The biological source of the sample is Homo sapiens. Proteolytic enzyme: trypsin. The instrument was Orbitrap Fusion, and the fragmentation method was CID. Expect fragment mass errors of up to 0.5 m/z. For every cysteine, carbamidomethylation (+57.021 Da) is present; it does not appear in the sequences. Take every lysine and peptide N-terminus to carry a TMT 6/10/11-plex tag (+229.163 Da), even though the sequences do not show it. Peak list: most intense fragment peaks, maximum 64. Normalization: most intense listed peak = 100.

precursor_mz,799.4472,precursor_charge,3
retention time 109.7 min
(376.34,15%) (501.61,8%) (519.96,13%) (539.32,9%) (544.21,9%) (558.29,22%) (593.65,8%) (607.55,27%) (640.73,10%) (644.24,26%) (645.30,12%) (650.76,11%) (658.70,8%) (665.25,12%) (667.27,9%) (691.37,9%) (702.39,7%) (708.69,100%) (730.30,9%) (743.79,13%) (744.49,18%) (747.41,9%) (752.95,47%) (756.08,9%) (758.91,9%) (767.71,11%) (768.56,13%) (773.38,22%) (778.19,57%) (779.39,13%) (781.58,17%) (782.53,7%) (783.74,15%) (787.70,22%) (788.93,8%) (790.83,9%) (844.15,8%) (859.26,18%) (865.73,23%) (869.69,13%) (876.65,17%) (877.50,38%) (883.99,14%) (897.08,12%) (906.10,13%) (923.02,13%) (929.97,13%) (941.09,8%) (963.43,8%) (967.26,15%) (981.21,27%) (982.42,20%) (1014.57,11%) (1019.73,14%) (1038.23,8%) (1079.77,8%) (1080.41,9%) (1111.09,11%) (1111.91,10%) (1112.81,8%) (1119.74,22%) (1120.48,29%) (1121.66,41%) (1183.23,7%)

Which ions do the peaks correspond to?
  376.34 y_1 +K
  539.32 y_2 +Y
  667.27 y_3 +Q
  1019.73 y_14²⁺
  644.24 b_4
  607.55 b_7²⁺ +KLV
  650.76 b_8²⁺ +S
  708.69 b_9²⁺ +D
  743.79 b_10²⁺ +A
  865.73 b_12²⁺ +NE
  963.43 y_6-H2O
  645.30 b_4+i

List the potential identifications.
EGLDKLVSDANEQYK, confident

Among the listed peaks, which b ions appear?
b4, b7, b8, b9, b10 and b12.

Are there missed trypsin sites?
Missed cleavages: 1; C-terminal to K5.